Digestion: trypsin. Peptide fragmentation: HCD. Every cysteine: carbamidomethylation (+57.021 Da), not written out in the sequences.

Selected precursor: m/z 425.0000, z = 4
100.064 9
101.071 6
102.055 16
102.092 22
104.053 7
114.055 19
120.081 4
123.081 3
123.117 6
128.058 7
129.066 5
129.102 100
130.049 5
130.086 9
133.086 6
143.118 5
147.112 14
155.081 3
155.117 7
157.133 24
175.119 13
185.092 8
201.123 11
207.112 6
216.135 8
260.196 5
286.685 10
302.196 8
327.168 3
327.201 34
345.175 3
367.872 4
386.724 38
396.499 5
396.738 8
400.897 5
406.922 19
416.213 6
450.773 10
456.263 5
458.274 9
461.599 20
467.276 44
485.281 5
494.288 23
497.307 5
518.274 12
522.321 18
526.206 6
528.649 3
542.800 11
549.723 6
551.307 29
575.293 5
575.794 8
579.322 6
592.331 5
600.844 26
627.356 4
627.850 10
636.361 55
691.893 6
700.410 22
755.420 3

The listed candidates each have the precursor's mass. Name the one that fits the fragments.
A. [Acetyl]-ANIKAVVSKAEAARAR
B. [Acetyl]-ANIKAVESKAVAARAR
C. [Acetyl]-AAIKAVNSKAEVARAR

C, that is, [Acetyl]-AAIKAVNSKAEVARAR. Match counts for b and y ions: 3 for A, 3 for B and 16 for C.

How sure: firm
Fragment annotation: y1 = 175.12; y5++ = 286.69; y7++ = 386.72; y8++ = 450.77; y9++ = 494.29; y10++ = 551.31; y10+++ = 367.87; y11++ = 600.84; y11+++ = 400.90; y12++ = 636.36; y13++ = 700.41; y13+++ = 467.28; y15+++ = 528.65; y15++++ = 396.74; b1 = 114.06; b2 = 185.09; b5 = 497.31; y4-NH3 = 456.26; y7-NH3 = 755.42; y9-H2O++ = 485.28; y10-NH3++ = 542.80; y11-NH3++ = 592.33; y12-H2O++ = 627.36; y12-NH3++ = 627.85; y13-NH3++ = 691.89; internal-SK = 216.14; internal-SKAE = 416.21; Imm-E = 102.06